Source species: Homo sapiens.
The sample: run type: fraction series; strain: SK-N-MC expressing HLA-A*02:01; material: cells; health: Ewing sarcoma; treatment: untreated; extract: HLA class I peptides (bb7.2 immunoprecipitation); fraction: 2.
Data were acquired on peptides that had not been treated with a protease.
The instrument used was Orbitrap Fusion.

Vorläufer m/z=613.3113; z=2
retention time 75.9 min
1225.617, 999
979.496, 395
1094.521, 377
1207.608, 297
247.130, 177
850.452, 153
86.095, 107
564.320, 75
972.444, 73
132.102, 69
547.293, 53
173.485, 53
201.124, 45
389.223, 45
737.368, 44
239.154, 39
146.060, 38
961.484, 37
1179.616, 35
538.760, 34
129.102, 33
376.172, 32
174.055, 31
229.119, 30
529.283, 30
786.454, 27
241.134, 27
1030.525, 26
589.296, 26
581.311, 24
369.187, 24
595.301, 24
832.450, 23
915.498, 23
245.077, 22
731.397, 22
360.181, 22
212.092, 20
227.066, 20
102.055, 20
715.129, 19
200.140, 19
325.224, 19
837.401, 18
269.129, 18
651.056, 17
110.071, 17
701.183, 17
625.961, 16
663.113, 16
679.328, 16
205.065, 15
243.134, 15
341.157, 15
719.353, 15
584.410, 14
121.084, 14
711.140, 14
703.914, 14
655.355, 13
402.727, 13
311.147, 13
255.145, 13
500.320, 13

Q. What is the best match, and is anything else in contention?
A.
  KM(+15.99)LFSNIEDI [99%]

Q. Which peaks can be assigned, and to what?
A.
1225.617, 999 parent
979.496, 395 b8
1094.521, 377 b9
1207.608, 297 unassigned
247.130, 177 y2
850.452, 153 b7
86.095, 107 imm(L/I)
564.320, 75 unassigned
972.444, 73 unassigned
132.102, 69 y1
547.293, 53 unassigned
173.485, 53 unassigned
201.124, 45 unassigned
389.223, 45 b3
737.368, 44 b6
239.154, 39 unassigned
146.060, 38 unassigned
961.484, 37 b8-H2O
1179.616, 35 unassigned
538.760, 34 b9-H2O 2+
129.102, 33 unassigned
376.172, 32 y3
174.055, 31 unassigned
229.119, 30 y2-H2O
529.283, 30 unassigned
786.454, 27 b7-CH4SO
241.134, 27 unassigned
1030.525, 26 b9-CH4SO
589.296, 26 unassigned
581.311, 24 parent-CH4SO 2+
369.187, 24 b6 2+
595.301, 24 unassigned
832.450, 23 unassigned
915.498, 23 b8-CH4SO
245.077, 22 unassigned
731.397, 22 unassigned
360.181, 22 b6-H2O 2+
212.092, 20 unassigned
227.066, 20 unassigned
102.055, 20 imm(E)
715.129, 19 unassigned
200.140, 19 unassigned
325.224, 19 b3-CH4SO
837.401, 18 y7
269.129, 18 unassigned
651.056, 17 unassigned
110.071, 17 unassigned
701.183, 17 unassigned
625.961, 16 unassigned
663.113, 16 unassigned
679.328, 16 unassigned
205.065, 15 unassigned
243.134, 15 unassigned
341.157, 15 unassigned
719.353, 15 b6-H2O
584.410, 14 unassigned
121.084, 14 unassigned
711.140, 14 unassigned
703.914, 14 unassigned
655.355, 13 unassigned
402.727, 13 unassigned
311.147, 13 unassigned
255.145, 13 unassigned
500.320, 13 unassigned

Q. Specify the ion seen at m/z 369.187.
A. Identity of m/z 369.187: b6 2+ - the first 6 residues (KMLFSN), charge 2+.

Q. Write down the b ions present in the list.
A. b3, b6, b7, b8 and b9.